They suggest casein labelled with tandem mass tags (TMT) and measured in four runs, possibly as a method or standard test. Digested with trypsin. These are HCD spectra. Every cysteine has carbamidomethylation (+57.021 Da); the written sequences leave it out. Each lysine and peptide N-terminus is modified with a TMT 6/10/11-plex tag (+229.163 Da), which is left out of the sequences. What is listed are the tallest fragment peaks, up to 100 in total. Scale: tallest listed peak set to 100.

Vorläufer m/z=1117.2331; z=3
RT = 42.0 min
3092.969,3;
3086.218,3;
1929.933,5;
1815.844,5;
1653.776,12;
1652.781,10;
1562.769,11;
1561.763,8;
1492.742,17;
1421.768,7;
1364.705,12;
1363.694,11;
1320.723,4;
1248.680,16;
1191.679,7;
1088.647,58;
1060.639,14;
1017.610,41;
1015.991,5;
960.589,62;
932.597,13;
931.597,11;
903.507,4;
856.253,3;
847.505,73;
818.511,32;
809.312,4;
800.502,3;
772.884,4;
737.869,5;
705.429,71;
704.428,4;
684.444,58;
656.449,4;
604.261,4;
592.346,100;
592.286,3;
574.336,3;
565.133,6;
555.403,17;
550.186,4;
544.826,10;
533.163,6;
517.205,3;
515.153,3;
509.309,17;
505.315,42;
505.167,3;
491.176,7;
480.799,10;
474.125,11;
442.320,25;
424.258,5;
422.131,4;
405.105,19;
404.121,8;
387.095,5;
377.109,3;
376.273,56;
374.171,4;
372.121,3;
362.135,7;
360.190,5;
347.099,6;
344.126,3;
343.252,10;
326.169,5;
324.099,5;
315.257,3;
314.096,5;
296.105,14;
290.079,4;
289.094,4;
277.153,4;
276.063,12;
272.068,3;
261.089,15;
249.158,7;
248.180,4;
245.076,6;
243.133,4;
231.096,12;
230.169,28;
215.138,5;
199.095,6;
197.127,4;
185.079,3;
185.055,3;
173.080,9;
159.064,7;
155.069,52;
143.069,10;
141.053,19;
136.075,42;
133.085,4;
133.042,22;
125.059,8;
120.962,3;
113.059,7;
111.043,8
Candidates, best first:
* LVLEYLGACDECYITEMELLLSEK (0.99)
Modified residues: only the fixed ones
Elemental formula: C143[13C]8H243N29[15N]2O47S3
Calculated mass: 3348.6949 Da
Intensity explained: 78%
Bond coverage: 23 of 23
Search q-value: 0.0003
Measured neutral mass: 3348.677 Da
Stretches of unproven order: none
Interpreted peaks: 133.042 imm. C(cam), 136.075 imm. Y, 197.127 internal IT-H2O, 215.138 internal IT, 230.169 intact tag, 231.096 internal TE, 243.133 internal LE, 245.076 internal DE, 249.158 internal YL-CO, 261.089 internal EM, 272.068 internal EC-H2O, 276.063 internal CD, 277.153 internal YL, 289.094 internal GAC, 290.079 internal EC, 296.105 internal CY-CO, 315.257 a1, 324.099 internal CY, 343.252 b1, 344.126 internal TEM-H2O, 347.099 internal ACD, 362.135 internal TEM, 374.171 internal MEL, 376.273 y1, 387.095 internal CDE-H2O, 404.121 internal GACD, 405.105 internal CDE, 442.320 b2, 491.176 internal TEME, 505.315 y2, 555.403 b3, 565.133 internal CDEC, 574.336 y3-H2O, 592.346 y3, 656.449 a4, 684.444 b4, 705.429 y4, 800.502 y5-H2O, 818.511 y5, 847.505 b5, 931.597 y6, 932.597 a6, 960.589 b6, 1017.610 b7, 1060.639 y7, 1088.647 b8, 1191.679 y8, 1248.680 b9, 1320.723 y9, 1363.694 b10, 1364.705 b10 iso1, 1421.768 y10, 1492.742 b11, 1652.781 b12, 1653.776 b12 iso1, 1815.844 b13